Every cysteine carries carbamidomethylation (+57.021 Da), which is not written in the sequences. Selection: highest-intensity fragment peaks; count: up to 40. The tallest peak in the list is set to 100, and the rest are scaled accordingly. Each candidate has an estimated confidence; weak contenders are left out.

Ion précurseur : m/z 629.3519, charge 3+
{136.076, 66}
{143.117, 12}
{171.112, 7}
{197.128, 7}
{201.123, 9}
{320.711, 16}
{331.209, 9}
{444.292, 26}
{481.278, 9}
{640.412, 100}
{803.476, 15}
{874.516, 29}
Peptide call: AVQTVVDEGLAYPVLVGR (high, 90%)
Mods: none
Elemental formula: C85H140N22O26
Calculated mass: 1885.0309 Da
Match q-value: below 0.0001
Taxon: Caulobacter vibrioides
Neutral mass: 1885.034 Da
Fragment assignments: y6 = 640.412, imm Y = 136.076, y8 = 874.516, y4 = 444.292, y6++ = 320.711, y7 = 803.476, a2 = 143.117, b5-H2O = 481.278, y3 = 331.209, internal TV = 201.123, b2 = 171.112, internal PV = 197.128

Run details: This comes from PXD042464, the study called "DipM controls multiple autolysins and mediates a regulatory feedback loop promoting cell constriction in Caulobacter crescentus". The sample under study is from Caulobacter vibrioides. The study maps protein interaction partners of the cell-division regulator DipM and its autolysin targets in Caulobacter crescentus by crosslinking co-immunoprecipitation and mass spectrometry. These runs belong to the SdpA-FLAG bait experiment, in which the FLAG-tagged lytic transglycosylase SdpA is compared with an untagged SdpA control strain. Experimental condition: strain: NA1000 derivative; material: cells; extract: anti-FLAG co-immunoprecipitation after formaldehyde crosslinking. The proteins were cleaved with trypsin. The fragmentation method was HCD, and the measurements were made on Q Exactive Plus.